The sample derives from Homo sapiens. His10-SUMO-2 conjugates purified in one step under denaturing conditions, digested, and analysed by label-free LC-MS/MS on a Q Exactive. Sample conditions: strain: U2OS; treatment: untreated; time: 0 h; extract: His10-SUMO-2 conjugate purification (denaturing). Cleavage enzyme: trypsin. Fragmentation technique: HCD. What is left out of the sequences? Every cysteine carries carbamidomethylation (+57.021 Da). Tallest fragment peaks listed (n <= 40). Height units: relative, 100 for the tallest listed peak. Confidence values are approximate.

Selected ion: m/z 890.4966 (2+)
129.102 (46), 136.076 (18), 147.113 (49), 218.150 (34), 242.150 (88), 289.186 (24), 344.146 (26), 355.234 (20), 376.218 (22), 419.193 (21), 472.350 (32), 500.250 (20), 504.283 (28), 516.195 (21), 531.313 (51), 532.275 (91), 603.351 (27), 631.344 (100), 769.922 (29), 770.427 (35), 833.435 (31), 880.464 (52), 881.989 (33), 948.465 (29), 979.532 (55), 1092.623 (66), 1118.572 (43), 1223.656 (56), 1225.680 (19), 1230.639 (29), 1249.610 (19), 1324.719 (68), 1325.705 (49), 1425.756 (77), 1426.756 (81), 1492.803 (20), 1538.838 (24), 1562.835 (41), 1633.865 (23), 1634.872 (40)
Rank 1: GAILTTMLVSRNFSAAK (99%)
Formula: C78H134N22O23S
Calculated monoisotopic mass: 1778.9713 Da
Precursor mass error: +4.1 ppm
Explained intensity: 53%
Source protein: Calcium/calmodulin-dependent protein kinase type II subunit gamma (CAMK2G, Q13555)
Position in protein: 302-318
Species: Homo sapiens
Residues the ladder does not order: G1-I3, S10-F13
Annotated peaks: b3 = 242.15 | y13+i = 1426.76 | y13 = 1425.76 | y10 = 1092.62 | y11 = 1223.66 | y9 = 979.53 | y8 = 880.46 | y1 = 147.11 | y1-H2O = 129.10 | b15 = 1562.84 | b16+i = 1634.87 | y14^2+i = 770.43 | y2 = 218.15 | y14^2 = 769.92 | y14 = 1538.84 | y3 = 289.19 | b16 = 1633.87 | y4 = 376.22 | b4 = 355.23